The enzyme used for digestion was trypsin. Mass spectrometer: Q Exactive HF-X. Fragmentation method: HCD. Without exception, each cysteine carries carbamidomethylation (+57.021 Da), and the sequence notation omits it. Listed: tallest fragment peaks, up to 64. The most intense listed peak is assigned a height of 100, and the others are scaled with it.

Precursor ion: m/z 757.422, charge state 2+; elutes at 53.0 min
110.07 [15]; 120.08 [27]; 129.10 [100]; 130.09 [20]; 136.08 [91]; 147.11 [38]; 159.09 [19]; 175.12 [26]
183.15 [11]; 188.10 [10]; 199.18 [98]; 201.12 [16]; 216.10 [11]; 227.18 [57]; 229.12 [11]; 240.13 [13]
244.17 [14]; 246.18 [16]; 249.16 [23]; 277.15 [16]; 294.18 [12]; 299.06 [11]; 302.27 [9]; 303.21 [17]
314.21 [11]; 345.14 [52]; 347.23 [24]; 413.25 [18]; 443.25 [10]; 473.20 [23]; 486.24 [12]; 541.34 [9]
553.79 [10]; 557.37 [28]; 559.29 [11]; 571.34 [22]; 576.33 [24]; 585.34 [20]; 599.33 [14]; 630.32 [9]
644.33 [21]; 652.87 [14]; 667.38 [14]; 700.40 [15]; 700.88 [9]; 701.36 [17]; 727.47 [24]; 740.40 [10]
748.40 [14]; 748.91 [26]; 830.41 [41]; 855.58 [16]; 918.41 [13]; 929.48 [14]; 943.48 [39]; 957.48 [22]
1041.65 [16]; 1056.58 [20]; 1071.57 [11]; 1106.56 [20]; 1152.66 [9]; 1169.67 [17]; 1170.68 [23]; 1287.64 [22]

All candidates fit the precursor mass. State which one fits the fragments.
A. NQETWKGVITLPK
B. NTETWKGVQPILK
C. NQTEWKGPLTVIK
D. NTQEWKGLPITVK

D
Count the b and y ions that match: 7 for A, 4 for B, 7 for C and 12 for D.

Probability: 99%
Ion assignments: 129.10 y1-18 | 130.09 y1-17 | 147.11 y1 | 159.09 W immonium | 188.10 a2 | 216.10 b2 | 246.18 y2 | 347.23 y3 | 473.20 b4 | 557.37 y5 | 700.40 y12(2+) | 727.47 y7 | 748.91 prec-17(2+) | 855.58 y8 | 957.48 b8 | 1041.65 y9 | 1152.66 y10-18 | 1170.68 y10
Further peaks fit a co-eluting peptide: ILSEKWGGGKIYY (2+), giving 227.18 b2 | 314.21 b3 | 345.14 y2 | 443.25 b4 | 571.34 b5 | 1056.58 b10 | 1071.57 y9 | 1169.67 b11 | 1287.64 y11